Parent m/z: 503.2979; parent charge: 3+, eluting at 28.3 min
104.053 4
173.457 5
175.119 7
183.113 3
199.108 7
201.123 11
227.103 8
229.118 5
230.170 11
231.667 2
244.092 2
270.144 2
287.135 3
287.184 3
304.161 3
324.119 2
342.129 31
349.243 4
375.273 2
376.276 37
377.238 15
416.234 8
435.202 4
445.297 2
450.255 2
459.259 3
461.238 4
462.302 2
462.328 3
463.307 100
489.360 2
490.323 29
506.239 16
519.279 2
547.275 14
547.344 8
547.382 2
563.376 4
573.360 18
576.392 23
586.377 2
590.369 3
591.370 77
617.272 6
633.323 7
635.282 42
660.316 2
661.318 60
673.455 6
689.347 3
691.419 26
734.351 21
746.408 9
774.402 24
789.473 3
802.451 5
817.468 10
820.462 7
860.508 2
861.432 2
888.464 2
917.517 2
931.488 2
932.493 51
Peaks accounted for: 376.276 is y1 | 463.307 is y2 | 576.392 is y3 | 691.419 is y4 | 820.462 is y5 | 917.517 is y6 | 459.259 is y6^2 | 377.238 is b1 | 490.323 is b2 | 591.370 is b3 | 817.468 is b5 | 932.493 is b6 | 445.297 is y2-H2O | 802.451 is y5-H2O | 450.255 is y6-H2O^2 | 573.360 is b3-H2O | 349.243 is a1 | 462.328 is a2 | 563.376 is a3 | 789.473 is a5 | 183.113 is internal LS-H2O | 199.108 is internal TP | 201.123 is internal LS | 227.103 is internal PE | 229.118 is internal DL | 324.119 is internal PED-H2O | 342.129 is internal PED | 230.170 is whole tag
Sequence: (+229.16)-FITPEDLSK(+229.16)
Probability correct: 99%
Mods: a TMT 6/10/11-plex tag on the N-terminus and a TMT 6/10/11-plex tag on K9
Theoretical neutral mass: 1506.8699 Da
Error: +1.3 ppm
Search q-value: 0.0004
Protein: Heat shock 70 kDa protein 4L (HSPA4L, O95757)
Location: 642-650
Measured neutral mass: 1506.872 Da
Residues the ladder does not order: none
Probably co-isolated: (+229.16)-EGMNIVEAMER [z=3] - 175.119 is y1 | 304.161 is y2 | 416.234 is b2 | 435.202 is y3 | 506.239 is y4 | 547.275 is b3 | 635.282 is y5 | 661.318 is b4 | 734.351 is y6 | 774.402 is b5

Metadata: The sample material stems from Homo sapiens. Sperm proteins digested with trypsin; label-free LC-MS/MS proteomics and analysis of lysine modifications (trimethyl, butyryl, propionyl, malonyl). The sample: material: sperm from semen; clinical group: normal. Proteins were cut into peptides with trypsin. How were the spectra acquired? On Orbitrap Fusion, using HCD.